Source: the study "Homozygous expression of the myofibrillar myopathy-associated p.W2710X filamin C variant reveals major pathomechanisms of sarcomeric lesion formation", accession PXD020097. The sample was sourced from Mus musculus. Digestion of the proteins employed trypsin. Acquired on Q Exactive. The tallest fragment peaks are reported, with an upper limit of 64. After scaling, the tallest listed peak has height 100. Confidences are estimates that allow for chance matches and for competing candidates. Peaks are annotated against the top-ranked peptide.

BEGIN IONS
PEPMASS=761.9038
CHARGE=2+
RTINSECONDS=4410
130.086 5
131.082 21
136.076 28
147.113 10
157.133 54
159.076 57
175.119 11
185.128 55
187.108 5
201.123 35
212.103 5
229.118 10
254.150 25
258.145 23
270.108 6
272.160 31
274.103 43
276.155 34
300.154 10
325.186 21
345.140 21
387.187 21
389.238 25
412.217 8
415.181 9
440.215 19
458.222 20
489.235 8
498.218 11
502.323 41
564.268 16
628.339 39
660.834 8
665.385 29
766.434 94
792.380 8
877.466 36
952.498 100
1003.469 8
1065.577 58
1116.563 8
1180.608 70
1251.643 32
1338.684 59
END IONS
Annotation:
147.113: y1
276.155: y2
389.238: y3
502.323: y4
665.385: y5
766.434: y6
952.498: y7
1065.577: y8
1180.608: y9
1251.643: y10
1338.684: y11
185.128: b2
272.160: b3
458.222: b5
130.086: y1-NH3
258.145: y2-H2O
660.834: y11-H2O²⁺
254.150: b3-H2O
325.186: b4-H2O
440.215: b5-H2O
1003.469: b9-H2O
1116.563: b10-H2O
157.133: a2
131.082: internal AS-CO
159.076: internal AS
201.123: internal DI-CO
229.118: internal DI
274.103: internal SAD
300.154: internal IE(cam)
345.140: internal ASAD
387.187: internal SADI
415.181: internal DIE(cam)
564.268: internal IE(cam)TY
136.076: imm Y
Peptide: LASADIE(cam)TYLLEK
ID confidence: fair
Observed mass: 1521.793 Da